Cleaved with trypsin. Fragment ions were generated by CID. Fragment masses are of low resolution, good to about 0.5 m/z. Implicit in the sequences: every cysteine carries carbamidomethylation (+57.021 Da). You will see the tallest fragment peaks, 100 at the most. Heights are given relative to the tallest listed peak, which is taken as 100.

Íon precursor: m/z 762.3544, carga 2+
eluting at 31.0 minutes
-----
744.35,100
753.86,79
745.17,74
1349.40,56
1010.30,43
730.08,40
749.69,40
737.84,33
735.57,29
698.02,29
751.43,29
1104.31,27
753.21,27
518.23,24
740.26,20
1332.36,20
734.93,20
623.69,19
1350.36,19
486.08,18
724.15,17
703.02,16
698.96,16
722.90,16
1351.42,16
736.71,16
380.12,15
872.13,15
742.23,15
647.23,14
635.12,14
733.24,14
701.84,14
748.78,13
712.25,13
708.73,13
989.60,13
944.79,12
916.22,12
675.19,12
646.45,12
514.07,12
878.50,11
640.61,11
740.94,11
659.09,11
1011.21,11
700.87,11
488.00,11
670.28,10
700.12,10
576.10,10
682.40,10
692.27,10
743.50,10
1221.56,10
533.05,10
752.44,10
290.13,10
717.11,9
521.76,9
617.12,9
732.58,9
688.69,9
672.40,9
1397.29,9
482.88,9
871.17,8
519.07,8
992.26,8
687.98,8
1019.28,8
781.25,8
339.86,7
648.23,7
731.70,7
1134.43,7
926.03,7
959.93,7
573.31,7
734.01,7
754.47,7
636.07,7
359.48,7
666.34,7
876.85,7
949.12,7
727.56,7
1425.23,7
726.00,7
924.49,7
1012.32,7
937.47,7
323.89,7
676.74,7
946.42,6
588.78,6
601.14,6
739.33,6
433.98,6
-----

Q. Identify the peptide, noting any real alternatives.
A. RNNEMVQFNTDR
P(correct): 98%

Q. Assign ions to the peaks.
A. 290.13 (y2), 1010.30 (y8), 514.07 (b4), 744.35 (b6), 872.13 (b7), 1019.28 (b8), 1349.40 (b11), 488.00 (y4-NH3), 635.12 (y5-NH3), 992.26 (y8-H2O), 1332.36 (b11-NH3), 486.08 (a4), 617.12 (a5), 753.21 (precursor-H2O^2+), 636.07 (y5-NH3 M+1), 1011.21 (y8 M+1), 1350.36 (b11 M+1)

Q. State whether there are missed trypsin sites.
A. 1 found, after R1.

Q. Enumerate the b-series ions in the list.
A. b4, b6, b7, b8 and b11.

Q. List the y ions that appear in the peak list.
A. y2 and y8.